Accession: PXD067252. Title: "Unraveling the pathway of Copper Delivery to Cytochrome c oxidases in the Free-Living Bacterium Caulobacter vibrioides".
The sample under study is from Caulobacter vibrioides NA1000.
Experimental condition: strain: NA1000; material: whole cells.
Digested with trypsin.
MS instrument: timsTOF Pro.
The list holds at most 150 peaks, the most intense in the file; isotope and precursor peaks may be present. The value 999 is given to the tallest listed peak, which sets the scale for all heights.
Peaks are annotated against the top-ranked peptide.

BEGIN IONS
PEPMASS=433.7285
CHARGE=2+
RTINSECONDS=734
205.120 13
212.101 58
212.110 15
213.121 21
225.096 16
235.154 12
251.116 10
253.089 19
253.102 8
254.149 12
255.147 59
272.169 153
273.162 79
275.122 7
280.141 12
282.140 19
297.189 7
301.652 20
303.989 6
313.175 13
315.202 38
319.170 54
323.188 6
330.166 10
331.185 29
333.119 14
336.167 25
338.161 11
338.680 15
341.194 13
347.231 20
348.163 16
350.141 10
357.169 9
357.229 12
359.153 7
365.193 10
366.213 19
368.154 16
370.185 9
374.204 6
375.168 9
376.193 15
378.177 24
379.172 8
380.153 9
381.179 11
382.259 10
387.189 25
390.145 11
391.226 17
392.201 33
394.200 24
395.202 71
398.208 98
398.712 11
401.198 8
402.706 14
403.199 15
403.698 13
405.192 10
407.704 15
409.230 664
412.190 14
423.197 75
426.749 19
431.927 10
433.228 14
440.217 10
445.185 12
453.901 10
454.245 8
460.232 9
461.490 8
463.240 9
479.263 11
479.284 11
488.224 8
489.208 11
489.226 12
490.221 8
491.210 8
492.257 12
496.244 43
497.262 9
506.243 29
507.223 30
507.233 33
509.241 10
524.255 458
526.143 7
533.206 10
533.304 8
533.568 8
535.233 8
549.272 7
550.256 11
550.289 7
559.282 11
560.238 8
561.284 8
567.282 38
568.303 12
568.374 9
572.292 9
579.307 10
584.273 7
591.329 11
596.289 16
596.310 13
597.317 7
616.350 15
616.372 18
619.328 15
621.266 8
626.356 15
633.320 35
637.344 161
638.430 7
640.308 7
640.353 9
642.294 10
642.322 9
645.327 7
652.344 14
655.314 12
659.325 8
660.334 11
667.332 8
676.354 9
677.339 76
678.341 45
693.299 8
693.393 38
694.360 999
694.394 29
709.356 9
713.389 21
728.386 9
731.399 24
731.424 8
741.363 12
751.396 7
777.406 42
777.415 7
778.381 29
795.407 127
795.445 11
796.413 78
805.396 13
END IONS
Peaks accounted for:
| m/z | ion |
|---|---|
| 272.169 | y2+ |
| 409.230 | y3+ |
| 524.255 | y4+ |
| 637.344 | y5+ |
| 319.170 | y5++ |
| 694.360 | y6+ |
| 795.407 | y7+ |
| 398.208 | y7++ |
| 255.147 | y2-NH3+ |
| 392.201 | y3-NH3+ |
| 506.243 | y4-H2O+ |
| 507.233 | y4-NH3+ |
| 619.328 | y5-H2O+ |
| 676.354 | y6-H2O+ |
| 677.339 | y6-NH3+ |
| 338.680 | y6-H2O++ |
| 777.406 | y7-H2O+ |
| 778.381 | y7-NH3+ |
| 212.101 | b3-H2O+ |
| 440.217 | b5-H2O+ |
| 423.197 | int GLDH |
| 398.712 | y7++ 13C |
| 678.341 | y6-NH3+ 13C |
| 796.413 | y7+ 13C |
Call: ATGLDHPR
Probability correct: 0.99
PTMs: none | Elemental formula: C36H59N13O12 | Backbone bonds with an ion: 6 of 7 | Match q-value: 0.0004 | Protein match: L-sorbosone dehydrogenase (CCNA_00817, A0A0H3C4N5) | Residues: 77-84 | Species: Caulobacter vibrioides | Cleavage: one end was not made by the enzyme | Order not fixed by the main ion series: P7-R8